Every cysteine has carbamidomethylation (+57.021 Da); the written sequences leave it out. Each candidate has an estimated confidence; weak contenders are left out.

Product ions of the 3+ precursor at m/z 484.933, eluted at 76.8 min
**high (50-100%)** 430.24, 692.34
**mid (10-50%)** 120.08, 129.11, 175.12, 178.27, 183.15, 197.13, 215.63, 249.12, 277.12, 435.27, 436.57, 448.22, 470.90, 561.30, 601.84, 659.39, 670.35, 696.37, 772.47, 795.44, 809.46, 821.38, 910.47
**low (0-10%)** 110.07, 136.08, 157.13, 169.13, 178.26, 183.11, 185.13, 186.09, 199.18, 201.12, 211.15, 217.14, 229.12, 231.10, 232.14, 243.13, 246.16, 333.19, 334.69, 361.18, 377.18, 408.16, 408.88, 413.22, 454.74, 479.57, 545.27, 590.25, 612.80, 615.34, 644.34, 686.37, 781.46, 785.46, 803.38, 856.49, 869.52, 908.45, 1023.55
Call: IN(deam)DRPVLVDPGTR [98%]
PTMs: deamidation on N2
Calculated monoisotopic mass: 1451.7732 Da
Intensity explained: 26%
Bonds covered: 9 of 12
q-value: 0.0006
Protein: Hypothetical conserved protein (RHE_CH03012, Q2K5V7)
Residues: 186-198
Precursor neutral mass: 1451.777 Da
Residues the ladder does not order: D3-P5, G11-T12
Peak annotations: 175.12 is y_1; 201.12 is a_2; 215.63 is y_4++; 229.12 is b_2; 333.19 is y_3; 413.22 is y_4-NH3; 430.24 is y_4; 545.27 is y_5; 644.34 is y_6; 670.35 is y_12++; 696.37 is b_6; 781.46 is a_7; 809.46 is b_7; 856.49 is y_8; 1023.55 is b_9

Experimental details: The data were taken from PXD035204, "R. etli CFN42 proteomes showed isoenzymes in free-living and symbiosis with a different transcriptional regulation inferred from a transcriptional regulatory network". Sample origin: Rhizobium etli CFN 42. Recorded for this sample: strain: CFN42; material: bacteroids from root nodules; setting: symbiosis with Phaseolus vulgaris; time: 18 days post-inoculation. The proteins underwent trypsin digestion. Fragmentation: HCD; instrument: LTQ.